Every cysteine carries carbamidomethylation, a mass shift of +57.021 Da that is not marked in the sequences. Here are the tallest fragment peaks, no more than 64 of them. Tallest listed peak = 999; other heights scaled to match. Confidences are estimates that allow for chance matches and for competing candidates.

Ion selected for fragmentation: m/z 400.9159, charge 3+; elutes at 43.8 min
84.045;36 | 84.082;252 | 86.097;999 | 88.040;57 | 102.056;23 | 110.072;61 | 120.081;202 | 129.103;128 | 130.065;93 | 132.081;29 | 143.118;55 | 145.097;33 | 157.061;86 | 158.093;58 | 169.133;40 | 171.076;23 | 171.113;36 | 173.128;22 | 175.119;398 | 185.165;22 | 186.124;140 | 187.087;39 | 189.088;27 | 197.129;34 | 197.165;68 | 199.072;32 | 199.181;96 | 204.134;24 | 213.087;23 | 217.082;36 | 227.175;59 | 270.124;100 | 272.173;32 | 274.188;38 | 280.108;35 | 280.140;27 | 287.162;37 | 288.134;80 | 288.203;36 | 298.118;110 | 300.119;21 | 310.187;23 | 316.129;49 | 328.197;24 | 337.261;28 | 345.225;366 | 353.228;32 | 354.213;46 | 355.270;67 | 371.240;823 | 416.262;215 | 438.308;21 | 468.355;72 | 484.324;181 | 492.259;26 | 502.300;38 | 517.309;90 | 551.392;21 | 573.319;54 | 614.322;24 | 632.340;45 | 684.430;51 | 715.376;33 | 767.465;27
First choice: KLLLTDTAGIR 0.99
PTMs: none; Chemical formula: C53H97N15O16; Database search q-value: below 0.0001; Species: Myxococcus xanthus; Observed mass: 1199.726 Da; Residues the ladder does not order: K1-L3
Peak labels:
175.119,y1
288.203,y2
345.225,y3
416.262,y4
517.309,y5
632.340,y6
355.270,b3
468.355,b4
684.430,b6
158.093,y1-NH3
328.197,y3-NH3
614.322,y6-H2O
715.376,y7-H2O
337.261,b3-H2O
169.133,b3-H2O^2+
551.392,b5-H2O
767.465,b7-H2O
143.118,int(GI-CO)
171.113,int(GI)
189.088,int(TD-CO)
199.072,int(TD-H2O)
199.181,int(LL-CO)
217.082,int(TD)
227.175,int(LL)
84.082,K-NH3 immonium
86.097,L/I immonium
88.040,D immonium

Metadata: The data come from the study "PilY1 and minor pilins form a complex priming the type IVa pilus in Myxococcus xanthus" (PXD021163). This sample is of Myxococcus xanthus DK 1622 origin. Sample conditions: strain: DK1622 derivative. Proteolysis was carried out with trypsin. Acquired on Q Exactive.